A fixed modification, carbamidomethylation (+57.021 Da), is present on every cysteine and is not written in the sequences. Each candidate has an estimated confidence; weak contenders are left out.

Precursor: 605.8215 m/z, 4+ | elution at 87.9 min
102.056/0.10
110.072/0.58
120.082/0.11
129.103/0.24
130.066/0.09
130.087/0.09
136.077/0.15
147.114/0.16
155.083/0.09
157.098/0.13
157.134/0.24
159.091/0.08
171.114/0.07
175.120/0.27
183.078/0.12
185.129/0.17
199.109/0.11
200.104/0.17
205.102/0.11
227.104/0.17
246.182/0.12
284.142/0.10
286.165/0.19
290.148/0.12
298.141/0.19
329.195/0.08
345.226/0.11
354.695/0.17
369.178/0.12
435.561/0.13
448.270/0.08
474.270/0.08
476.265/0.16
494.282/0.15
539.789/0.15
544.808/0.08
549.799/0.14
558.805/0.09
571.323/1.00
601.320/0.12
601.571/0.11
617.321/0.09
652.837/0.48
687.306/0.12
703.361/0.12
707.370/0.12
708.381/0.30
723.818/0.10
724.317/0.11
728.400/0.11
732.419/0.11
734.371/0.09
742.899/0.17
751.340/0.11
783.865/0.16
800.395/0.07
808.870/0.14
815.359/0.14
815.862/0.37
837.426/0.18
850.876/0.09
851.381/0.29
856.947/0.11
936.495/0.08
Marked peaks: 175.120 y1, 345.226 y3, 474.270 y4, 571.323 y5, 286.165 y5++, 708.381 y6, 354.695 y6++, 837.426 y7, 936.495 y8, 539.789 y10++, 652.837 y12++, 435.561 y12+++, 703.361 y13++, 476.265 b4, 732.419 b7, 558.805 b10++, 707.370 b13++, 856.947 b16++, 617.321 b17+++, 329.195 b6-H2O++, 549.799 b10-H2O++, 734.371 b14-NH3++, 448.270 a4, 601.320 precursor-H2O++++, 155.083 internal GP, 171.114 internal AV, 199.109 internal TP, 227.104 internal PE, 284.142 internal PW, 298.141 internal PEA, 369.178 internal PEAA, 102.056 imm E, 110.072 imm H, 136.077 imm Y, 159.091 imm W, 601.571 precursor-H2O++++ M+1
Shortlist:
1) RGYVKAGPWTPEAAVEHPEAVR (prob. 99%)
Modifications: none
Intensity explained: 61%
Cleavages seen: 13 of 21
Observed mass: 2419.257 Da

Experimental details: This sample is of Homo sapiens origin. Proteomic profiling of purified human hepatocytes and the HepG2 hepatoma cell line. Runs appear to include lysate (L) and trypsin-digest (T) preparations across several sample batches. Recorded for this sample: method: Q Exactive, LC-MS/MS. Enzyme used for proteolysis: trypsin. Fragmentation method: HCD.